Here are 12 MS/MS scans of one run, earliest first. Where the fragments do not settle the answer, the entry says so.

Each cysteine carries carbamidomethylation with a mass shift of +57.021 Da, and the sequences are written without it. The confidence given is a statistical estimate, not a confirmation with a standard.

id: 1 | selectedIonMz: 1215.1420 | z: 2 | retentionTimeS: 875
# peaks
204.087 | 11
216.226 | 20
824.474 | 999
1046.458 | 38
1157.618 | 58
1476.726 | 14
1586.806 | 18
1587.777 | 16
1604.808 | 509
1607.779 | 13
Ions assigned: no ion series assigned
ID: unidentified
Precursor neutral mass: 2428.269 Da

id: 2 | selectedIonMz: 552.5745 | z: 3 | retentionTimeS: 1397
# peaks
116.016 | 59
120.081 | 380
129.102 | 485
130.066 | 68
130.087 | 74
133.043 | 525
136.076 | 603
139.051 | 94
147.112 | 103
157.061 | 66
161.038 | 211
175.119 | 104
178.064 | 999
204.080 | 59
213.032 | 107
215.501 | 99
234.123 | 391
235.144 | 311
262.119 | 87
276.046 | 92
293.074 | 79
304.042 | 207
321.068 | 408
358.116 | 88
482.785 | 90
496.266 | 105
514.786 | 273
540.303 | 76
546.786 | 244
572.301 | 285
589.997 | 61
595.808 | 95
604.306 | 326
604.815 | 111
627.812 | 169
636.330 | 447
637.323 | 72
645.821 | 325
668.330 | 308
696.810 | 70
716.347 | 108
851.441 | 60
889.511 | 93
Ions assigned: a1 133.043, y1 175.119, a2 293.074, b2 321.068, y9^2 546.786, y10^2 604.306, y11^2 668.330
ID: CCQDGVTRLPM[+31.9898]MR (long shot); or CCQDGVTRLPMM[+31.9898]R (long shot)
Precursor neutral mass: 1654.702 Da

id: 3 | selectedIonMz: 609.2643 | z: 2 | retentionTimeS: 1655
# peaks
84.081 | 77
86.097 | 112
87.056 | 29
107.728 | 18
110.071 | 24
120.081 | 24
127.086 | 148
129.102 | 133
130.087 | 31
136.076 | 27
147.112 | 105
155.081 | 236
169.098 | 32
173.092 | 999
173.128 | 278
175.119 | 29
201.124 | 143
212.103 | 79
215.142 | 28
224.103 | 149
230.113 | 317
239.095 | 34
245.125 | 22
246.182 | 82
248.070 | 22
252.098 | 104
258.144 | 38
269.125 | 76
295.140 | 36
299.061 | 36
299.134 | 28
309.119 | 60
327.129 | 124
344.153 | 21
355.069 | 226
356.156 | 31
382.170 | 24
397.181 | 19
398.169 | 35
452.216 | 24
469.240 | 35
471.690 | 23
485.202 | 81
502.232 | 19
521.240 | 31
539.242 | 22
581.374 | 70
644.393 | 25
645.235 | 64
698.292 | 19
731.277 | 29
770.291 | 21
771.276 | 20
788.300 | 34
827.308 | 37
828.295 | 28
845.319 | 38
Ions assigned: imm L/I 86.097, imm N 87.056, y2-H2O 155.081, y2 173.092, a2 173.128, b2 201.124, y3-H2O 212.103, y3 230.113, int. SC 248.070, b3 258.144, int. GPN 269.125, int. PNS 299.134, y4-NH3 327.129, y4 344.153, int. GPNS 356.156, y5-NH3 398.169, b5-NH3 452.216, b5 469.240, y6-NH3 485.202, y6 502.232, b6-NH3 539.242, y7-NH3 645.235, b7-H2O 698.292, y8-H2O 731.277, y9-H2O 845.319
ID: SLGPNSCSANGPG (near certain)
Monoisotopic mass: 1216.5143 Da
Bonds covered: 7 of 12
Precursor neutral mass: 1216.514 Da

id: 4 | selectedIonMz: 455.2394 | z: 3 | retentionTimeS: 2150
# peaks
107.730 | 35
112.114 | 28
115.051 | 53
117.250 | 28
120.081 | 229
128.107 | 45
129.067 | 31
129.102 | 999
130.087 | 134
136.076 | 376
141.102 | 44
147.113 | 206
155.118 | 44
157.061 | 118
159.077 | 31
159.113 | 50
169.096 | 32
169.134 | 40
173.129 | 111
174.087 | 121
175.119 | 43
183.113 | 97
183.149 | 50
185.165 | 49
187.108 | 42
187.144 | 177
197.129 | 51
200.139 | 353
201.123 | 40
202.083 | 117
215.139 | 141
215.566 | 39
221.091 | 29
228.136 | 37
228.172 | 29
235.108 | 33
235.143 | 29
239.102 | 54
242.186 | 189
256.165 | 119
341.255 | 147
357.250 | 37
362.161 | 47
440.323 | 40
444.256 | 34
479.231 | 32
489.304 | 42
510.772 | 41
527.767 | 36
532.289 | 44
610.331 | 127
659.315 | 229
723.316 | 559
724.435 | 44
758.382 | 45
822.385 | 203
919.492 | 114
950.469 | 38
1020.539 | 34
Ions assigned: y1-H2O 129.102, y1-NH3 130.087, y1 147.113, a2 174.087, b2 202.083, int. VIK 341.255, y6^2 362.161, int. VIKV 440.323, y4 479.231, y9^2 532.289, y6-CH4SO 659.315, y6 723.316, y7-CH4SO 758.382, y7 822.385, y8 950.469
ID: NSVIKVPM[+15.9949]MNSK (toss-up); or NSVIKVPMM[+15.9949]NSK (long shot)
Precursor neutral mass: 1362.696 Da

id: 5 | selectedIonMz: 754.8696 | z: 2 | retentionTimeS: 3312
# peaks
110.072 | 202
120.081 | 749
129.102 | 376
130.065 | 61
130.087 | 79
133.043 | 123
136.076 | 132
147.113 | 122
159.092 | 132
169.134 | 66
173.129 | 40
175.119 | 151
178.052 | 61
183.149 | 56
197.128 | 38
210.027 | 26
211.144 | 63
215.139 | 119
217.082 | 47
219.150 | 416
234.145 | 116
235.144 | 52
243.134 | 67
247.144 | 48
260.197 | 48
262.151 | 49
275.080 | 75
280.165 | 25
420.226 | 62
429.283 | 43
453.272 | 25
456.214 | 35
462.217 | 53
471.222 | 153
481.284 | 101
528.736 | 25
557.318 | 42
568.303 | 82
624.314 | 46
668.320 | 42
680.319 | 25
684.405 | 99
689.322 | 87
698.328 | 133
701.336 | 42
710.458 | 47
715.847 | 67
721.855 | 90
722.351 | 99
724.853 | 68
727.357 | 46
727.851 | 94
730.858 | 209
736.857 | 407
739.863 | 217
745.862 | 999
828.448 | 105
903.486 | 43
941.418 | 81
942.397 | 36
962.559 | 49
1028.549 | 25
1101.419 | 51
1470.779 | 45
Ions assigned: y1 175.119, a2 183.149, b2 211.144, y2 262.151, b4 453.272, y10^2 528.736, y6-H2O 684.405, y13-H2O^2 689.322, y13^2 698.328, precursor-H2O^2 745.862, y9 903.486
ID: IPIEDGSGEVVLSR plus a potassium ion in place of a proton (+37.956 Da), site not determined (long shot)
Precursor neutral mass: 1507.725 Da

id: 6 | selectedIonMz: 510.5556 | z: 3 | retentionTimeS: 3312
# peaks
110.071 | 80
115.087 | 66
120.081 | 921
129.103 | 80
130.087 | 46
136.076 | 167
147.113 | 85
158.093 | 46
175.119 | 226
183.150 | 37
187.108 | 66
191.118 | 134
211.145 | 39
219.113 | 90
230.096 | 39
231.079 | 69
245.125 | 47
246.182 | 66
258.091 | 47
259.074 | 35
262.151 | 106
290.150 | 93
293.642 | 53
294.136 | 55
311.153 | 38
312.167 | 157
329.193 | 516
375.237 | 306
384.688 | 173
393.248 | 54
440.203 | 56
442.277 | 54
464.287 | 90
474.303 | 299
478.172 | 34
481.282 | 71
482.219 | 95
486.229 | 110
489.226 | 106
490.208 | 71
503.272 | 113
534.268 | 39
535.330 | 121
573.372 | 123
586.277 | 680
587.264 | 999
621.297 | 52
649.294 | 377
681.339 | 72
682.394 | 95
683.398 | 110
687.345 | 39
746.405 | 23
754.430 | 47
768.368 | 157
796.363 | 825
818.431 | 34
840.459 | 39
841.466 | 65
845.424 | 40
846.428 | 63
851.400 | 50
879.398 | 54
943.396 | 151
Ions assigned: imm F 120.081, imm Y 136.076, y1-NH3 158.093, y1 175.119, a2 187.108, int. PC-CO 230.096, int. PC 258.091, y5^2 293.642, y3-NH3 312.167, y3 329.193, b4 486.229, y4 489.226, int. VRDY 534.268, y5 586.277, a5 621.297, b5 649.294, a6 768.368, b6 796.363, b7-CH4SO 879.398, b7 943.396
ID: DVRDYFM[+15.9949]PCPGR picked at isotope +1 (long shot)
Precursor neutral mass: 1528.645 Da (M+1 peak)

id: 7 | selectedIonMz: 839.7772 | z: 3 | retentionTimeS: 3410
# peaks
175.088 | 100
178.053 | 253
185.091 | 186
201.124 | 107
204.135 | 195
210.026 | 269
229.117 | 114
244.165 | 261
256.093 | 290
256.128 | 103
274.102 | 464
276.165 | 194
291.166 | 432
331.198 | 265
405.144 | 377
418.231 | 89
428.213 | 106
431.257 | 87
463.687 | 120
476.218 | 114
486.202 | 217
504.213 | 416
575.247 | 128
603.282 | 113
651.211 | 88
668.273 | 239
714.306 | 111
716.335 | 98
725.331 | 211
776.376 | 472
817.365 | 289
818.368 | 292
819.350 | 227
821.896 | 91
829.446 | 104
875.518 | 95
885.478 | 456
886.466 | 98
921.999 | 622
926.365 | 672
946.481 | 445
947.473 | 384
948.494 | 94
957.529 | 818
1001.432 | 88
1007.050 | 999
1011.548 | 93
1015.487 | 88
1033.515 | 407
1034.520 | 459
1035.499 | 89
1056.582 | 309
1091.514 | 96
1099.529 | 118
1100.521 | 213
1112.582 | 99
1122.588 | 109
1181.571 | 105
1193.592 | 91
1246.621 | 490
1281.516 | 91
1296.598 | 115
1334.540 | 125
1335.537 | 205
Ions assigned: y2 204.135, b3-H2O 256.093, b3 274.102, y3 291.166, b4 405.144, a5 476.218, b5-H2O 486.202, b5 504.213, b6 603.282, y16^2 829.446, y9 875.518, y18^2 921.999, y19^2 957.529, y20^2 1007.050, y21^2 1056.582
ID: GSEMVVAGKLQ[+0.9840]DRGPDVLTATVSGK picked at isotope +1 (very likely)
Monoisotopic mass: 2515.2952 Da
Bonds covered: 9 of 24
Precursor neutral mass: 2516.310 Da (M+1 peak)

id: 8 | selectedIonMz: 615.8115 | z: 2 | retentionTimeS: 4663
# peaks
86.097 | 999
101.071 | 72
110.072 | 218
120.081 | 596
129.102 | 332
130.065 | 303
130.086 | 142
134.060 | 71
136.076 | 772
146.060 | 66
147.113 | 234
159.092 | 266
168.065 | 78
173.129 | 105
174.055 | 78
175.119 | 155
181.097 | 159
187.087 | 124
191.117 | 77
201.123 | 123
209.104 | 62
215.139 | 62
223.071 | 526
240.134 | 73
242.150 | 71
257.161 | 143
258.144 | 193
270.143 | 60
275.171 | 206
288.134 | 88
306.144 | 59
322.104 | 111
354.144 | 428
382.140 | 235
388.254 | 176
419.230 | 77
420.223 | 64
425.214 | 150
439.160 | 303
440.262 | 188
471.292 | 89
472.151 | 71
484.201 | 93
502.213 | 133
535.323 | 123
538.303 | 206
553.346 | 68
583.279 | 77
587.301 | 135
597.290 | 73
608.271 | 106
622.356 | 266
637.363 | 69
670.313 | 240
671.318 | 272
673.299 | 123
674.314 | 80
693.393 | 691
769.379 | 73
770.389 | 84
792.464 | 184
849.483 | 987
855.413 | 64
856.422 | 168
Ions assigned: imm L/I 86.097, imm Q 101.071, imm F 120.081, y1-H2O 129.102, y1-NH3 130.086, imm Y 136.076, y1 147.113, imm W 159.092, int. LQ 242.150, y2-H2O 257.161, y2-NH3 258.144, y2 275.171, int. ASF-H2O 288.134, int. ASF 306.144, a2 354.144, b2 382.140, y3 388.254, int. ASFL 419.230, b3 439.160, y4 535.323, y5 622.356, y6 693.393, y7 792.464, y8 849.483
ID: YW[+31.9898]GVASFLQK (very likely)
Monoisotopic mass: 1229.6081 Da
Bonds covered: 8 of 9
Precursor neutral mass: 1229.608 Da

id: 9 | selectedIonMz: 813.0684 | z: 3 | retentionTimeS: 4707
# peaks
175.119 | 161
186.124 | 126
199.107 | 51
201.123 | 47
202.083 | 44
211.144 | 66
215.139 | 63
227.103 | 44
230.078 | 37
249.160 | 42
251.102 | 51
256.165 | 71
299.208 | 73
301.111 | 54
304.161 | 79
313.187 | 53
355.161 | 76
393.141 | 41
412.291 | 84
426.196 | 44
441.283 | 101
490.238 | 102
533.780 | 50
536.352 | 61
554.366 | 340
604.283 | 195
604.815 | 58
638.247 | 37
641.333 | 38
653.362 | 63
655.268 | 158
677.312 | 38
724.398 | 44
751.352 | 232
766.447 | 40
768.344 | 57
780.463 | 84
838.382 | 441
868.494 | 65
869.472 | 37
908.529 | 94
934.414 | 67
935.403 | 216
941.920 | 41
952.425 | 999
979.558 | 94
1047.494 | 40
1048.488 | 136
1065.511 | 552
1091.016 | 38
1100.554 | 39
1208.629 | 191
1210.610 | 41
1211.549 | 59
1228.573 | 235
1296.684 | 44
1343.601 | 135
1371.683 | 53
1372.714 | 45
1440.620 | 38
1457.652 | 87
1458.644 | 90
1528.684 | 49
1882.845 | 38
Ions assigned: y1 175.119, int. GK 186.124, int. PQ[+0.9840]-CO 199.107, int. NS 202.083, int. LP 211.144, int. PQ[+0.9840] 227.103, int. ND 230.078, b3 256.165, int. LGK 299.208, y2 304.161, b4 313.187, int. PQ[+0.9840]Q 355.161, int. NDY 393.141, int. LGKL 412.291, int. PQ[+0.9840]QA 426.196, b5 441.283, y3 490.238, b6-H2O 536.352, b6 554.366, y4 604.283, b12^2 604.815, int. PQ[+0.9840]QAND 655.268, y5 751.352, b8 780.463, y6 838.382, b9 908.529, y7-H2O 934.414, y7-NH3 935.403, y15^2 941.920, y7 952.425, b10 979.558, y8-H2O 1047.494, y8-NH3 1048.488, y8 1065.511, y18^2 1091.016, b12 1208.629, y9-NH3 1211.549, y9 1228.573, y10 1343.601, b13 1371.683, y11-NH3 1440.620, y11 1457.652, y11 M+1 1458.644, y12 1528.684, y15 1882.845
ID: AALGKLPQ[+0.9840]QANDYLNSFNWER picked at isotope +1 (very likely)
Monoisotopic mass: 2435.1870 Da
Bonds covered: 17 of 20
Precursor neutral mass: 2436.183 Da (M+1 peak)

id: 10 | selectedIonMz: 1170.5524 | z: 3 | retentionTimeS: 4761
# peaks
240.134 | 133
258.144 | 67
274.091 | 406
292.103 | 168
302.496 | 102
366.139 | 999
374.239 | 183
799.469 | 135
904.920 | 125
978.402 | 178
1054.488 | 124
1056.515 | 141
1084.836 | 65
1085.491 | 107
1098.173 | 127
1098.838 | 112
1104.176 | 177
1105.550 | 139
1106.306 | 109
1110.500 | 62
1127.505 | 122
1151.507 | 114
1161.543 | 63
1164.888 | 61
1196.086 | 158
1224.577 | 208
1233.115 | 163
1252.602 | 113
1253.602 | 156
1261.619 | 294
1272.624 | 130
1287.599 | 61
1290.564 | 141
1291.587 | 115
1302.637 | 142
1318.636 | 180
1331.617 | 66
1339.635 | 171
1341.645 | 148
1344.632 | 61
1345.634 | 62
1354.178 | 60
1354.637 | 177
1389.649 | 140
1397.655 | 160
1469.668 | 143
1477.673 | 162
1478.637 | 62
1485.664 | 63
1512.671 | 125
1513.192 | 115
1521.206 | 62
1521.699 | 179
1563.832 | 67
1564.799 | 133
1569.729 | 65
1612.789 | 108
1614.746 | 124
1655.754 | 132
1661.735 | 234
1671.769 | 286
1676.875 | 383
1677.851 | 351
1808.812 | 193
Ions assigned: b3-H2O 240.134, b3 258.144, y3 374.239, y15^2 904.920, y29^3 1084.836, y9 1127.505, precursor-NH3^3 1164.888, y21-NH3^2 1224.577, y21^2 1233.115, y22-H2O^2 1252.602, y22^2 1261.619, y10 1290.564, y23^2 1318.636, b25-H2O^2 1344.632, y24-NH3^2 1345.634, y24^2 1354.178, y25^2 1397.655, y26^2 1477.673, y27-NH3^2 1512.671, y27^2 1521.206, y27^2 M+1 1521.699, y28-NH3^2 1569.729, y13 1614.746, y14 1671.769, y15 1808.812
ID: SLGPNSCSANGPGLYLIHGPNLYCYSDVEKLN (very likely)
Monoisotopic mass: 3508.6391 Da
Bonds covered: 14 of 31
Precursor neutral mass: 3508.635 Da

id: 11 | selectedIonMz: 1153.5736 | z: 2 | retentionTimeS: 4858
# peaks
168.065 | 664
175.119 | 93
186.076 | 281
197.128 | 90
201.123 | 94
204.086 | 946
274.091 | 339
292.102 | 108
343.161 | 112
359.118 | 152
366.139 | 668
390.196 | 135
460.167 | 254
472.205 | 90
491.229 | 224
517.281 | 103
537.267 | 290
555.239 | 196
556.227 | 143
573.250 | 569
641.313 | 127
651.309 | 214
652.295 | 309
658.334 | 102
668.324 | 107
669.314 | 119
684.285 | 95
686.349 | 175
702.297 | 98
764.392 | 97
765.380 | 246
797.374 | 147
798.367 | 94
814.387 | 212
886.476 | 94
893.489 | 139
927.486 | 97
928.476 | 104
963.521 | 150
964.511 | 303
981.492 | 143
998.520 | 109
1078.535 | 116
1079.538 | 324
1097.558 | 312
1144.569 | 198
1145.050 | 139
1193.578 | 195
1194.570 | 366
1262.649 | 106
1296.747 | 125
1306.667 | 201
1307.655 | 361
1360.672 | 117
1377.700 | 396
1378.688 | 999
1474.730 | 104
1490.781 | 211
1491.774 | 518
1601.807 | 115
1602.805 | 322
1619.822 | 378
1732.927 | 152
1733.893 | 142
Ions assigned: b2-H2O 197.128, int. NDI 343.161, int. END 359.118, y3 390.196, int. TEND 460.167, int. ENDI 472.205, y4 537.267, b5-H2O 555.239, b5-NH3 556.227, b5 573.250, y5 652.295, b6-H2O 668.324, b6-NH3 669.314, b6 686.349, y6 765.380, b7-NH3 797.374, b7 814.387, y7 893.489, b8 927.486, y8 964.511, y17^2 981.492, b9 998.520, y9 1079.538, precursor-NH3^2 1144.569, y10 1194.570, y11 1307.655, y12-H2O 1360.672, y12 1378.688, y13-NH3 1474.730, y13 1491.774, y14-H2O 1601.807, y14-NH3 1602.805, y14 1619.822, y15 1732.927
ID: ITENDIQIALDDAKIN[+0.9840]FNEK picked at isotope +1 (very likely)
Monoisotopic mass: 2304.1485 Da
Bonds covered: 14 of 19
Precursor neutral mass: 2305.133 Da (M+1 peak)

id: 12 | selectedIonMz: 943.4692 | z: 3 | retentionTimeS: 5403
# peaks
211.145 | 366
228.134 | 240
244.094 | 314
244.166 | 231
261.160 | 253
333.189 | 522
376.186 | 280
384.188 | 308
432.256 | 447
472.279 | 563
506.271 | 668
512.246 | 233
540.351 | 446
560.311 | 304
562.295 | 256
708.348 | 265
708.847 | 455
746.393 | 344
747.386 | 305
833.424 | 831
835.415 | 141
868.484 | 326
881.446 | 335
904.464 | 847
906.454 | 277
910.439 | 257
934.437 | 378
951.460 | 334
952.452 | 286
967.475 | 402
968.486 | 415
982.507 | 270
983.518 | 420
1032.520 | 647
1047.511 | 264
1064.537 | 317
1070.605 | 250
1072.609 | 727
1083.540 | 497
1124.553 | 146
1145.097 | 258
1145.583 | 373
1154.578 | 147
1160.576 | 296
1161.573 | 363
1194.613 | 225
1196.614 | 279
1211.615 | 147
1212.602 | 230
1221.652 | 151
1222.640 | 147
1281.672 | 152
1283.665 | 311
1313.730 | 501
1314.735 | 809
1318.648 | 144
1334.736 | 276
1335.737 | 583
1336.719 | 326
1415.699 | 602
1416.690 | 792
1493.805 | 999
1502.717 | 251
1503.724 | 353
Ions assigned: y3 333.189, b3 376.186, y4 432.256, y5 560.311, y13^2 708.847, y6 746.393, y7 833.424, y8 904.464, b8-H2O 934.437, b8 952.452, y9 1032.520, b9-H2O 1047.511, y10 1161.573, b10 1212.602, y13 1416.690, y14 1503.724
ID: IDFLN[+0.9840]NYALFLSPSAQ[+0.9840]QASWQVSAR (long shot); or IDFLNN[+0.9840]YALFLSPSAQ[+0.9840]QASWQVSAR (long shot); or IDFLN[+0.9840]NYALFLSPSAQQASWQVSAR picked at isotope +1 (long shot); or IDFLNN[+0.9840]YALFLSPSAQQASWQVSAR picked at isotope +1 (long shot)
Precursor neutral mass: 2827.386 Da

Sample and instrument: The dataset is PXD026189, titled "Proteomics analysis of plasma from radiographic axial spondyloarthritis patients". The sample derives from Homo sapiens. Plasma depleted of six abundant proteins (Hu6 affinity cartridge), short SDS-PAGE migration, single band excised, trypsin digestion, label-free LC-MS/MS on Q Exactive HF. The sample: material: depleted plasma; treatment: adalimumab; clinical group: axial spondyloarthritis, non-responder. Cleavage enzyme: trypsin. Measured on Q Exactive HF.